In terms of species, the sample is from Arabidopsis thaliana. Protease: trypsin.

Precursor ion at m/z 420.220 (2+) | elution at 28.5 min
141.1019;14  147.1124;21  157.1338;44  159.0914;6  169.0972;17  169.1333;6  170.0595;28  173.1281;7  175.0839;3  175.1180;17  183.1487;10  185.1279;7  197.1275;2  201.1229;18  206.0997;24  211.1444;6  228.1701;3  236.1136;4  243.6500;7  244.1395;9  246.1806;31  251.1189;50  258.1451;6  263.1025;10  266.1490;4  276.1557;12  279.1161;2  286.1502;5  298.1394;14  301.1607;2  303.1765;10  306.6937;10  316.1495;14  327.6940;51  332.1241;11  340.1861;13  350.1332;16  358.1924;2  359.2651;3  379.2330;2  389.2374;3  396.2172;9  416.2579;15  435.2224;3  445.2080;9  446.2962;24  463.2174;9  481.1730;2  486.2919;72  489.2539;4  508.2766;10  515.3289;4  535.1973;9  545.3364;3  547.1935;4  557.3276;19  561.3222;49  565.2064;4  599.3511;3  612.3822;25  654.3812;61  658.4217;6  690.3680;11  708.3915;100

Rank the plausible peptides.
* MFDSIVK (confident)

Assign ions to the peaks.
147.1124 y1, 228.1701 y2-H2O, 246.1806 y2, 251.1189 a2, 279.1161 b2, 298.1394 internal DSI-H2O, 316.1495 internal DSI, 332.1241 internal FDS-H2O, 350.1332 internal FDS, 359.2651 y3, 446.2962 y4, 463.2174 internal FDSI, 481.1730 b4, 561.3222 y5, 708.3915 y6

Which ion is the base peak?
mz=708.3915; ion=y6; description=the last 6 residues (FDSIVK), charge 1+

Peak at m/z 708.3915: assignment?
The ion y6 gives the peak at m/z 708.3915; it corresponds to the last 6 residues (FDSIVK), charge 1+.